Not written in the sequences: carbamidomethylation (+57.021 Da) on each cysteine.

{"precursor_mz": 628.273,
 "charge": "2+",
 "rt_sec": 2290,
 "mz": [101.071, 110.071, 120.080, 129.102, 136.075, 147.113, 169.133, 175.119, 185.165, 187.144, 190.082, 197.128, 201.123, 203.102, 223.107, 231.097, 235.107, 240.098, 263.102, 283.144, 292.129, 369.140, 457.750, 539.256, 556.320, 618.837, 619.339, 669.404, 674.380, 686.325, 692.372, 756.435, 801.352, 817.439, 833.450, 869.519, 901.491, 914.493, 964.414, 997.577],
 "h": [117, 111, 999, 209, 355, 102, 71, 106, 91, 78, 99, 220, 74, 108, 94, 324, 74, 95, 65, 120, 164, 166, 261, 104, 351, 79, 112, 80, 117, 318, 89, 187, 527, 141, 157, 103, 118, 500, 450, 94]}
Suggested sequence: SGFYDFNRYS - 90%
Mods: none
Elemental formula: C58H74N14O18
Backbone bonds with an ion: 4 of 9
Peptide ends: one end was not made by the enzyme
Order not fixed by the main ion series: S1-F3, N7-S10
Explained peaks: 120.080 (Imm-F), 136.075 (Imm-Y), 292.129 (b3), 539.256 (y4), 686.325 (y5), 801.352 (y6), 964.414 (y7)

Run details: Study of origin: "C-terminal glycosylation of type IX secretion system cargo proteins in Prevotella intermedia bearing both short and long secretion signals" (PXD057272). The sample under study is from Prevotella intermedia ATCC 25611 = DSM 20706. Recorded for this sample: strain: ATCC 25611; medium: brain-heart infusion and tryptic soy broth with hemin, vitamin K and cysteine; time: 24 h growth. The protease used was trypsin. Instrument | Orbitrap Fusion Lumos.